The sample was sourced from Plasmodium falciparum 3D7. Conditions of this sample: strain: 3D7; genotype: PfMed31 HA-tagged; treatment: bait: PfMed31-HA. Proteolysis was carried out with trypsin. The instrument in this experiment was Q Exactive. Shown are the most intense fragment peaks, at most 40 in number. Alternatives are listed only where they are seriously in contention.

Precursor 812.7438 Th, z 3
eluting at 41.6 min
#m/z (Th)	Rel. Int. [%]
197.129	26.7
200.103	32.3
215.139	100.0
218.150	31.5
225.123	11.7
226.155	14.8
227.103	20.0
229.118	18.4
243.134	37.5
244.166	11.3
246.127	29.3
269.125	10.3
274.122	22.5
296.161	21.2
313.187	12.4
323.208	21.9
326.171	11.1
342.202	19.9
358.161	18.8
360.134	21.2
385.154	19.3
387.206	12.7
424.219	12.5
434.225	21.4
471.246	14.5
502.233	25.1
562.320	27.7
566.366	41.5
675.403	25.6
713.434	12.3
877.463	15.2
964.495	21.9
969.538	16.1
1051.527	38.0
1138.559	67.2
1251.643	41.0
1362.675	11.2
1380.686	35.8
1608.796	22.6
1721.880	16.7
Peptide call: EIAQC(+57.02)LLDIELSSSSDIKTDAK
How sure: 0.99
Calculated mass: 2435.2101 Da; Precursor mass error: -0.2 ppm; Bond coverage: 13 of 21; Protein's organism: Plasmodium falciparum; Precursor neutral mass: 2435.210 Da; Order taken from the database: E1-I2, A3-L6, D8-I9, S15-D16, T19-D20, A21-K22
Peaks accounted for: 200.103 -> int. AQ | 215.139 -> a2 | 218.150 -> y2 | 225.123 -> b2-H2O | 229.118 -> int. LD | 243.134 -> b2 | 246.127 -> int. C(+57.02)L-CO | 274.122 -> int. C(+57.02)L | 296.161 -> b3-H2O | 313.187 -> int. IAQ | 342.202 -> int. LLD | 358.161 -> int. DIE | 360.134 -> int. AQC(+57.02) | 387.206 -> y7-NH3 2+ | 424.219 -> b4-H2O | 434.225 -> y4 | 471.246 -> int. LDIE | 502.233 -> int. C(+57.02)LLD | 562.320 -> y5 | 675.403 -> y6 | 877.463 -> y8 | 964.495 -> y9 | 1051.527 -> y10 | 1138.559 -> y11 | 1251.643 -> y12 | 1362.675 -> y13-H2O | 1380.686 -> y13 | 1608.796 -> y15 | 1721.880 -> y16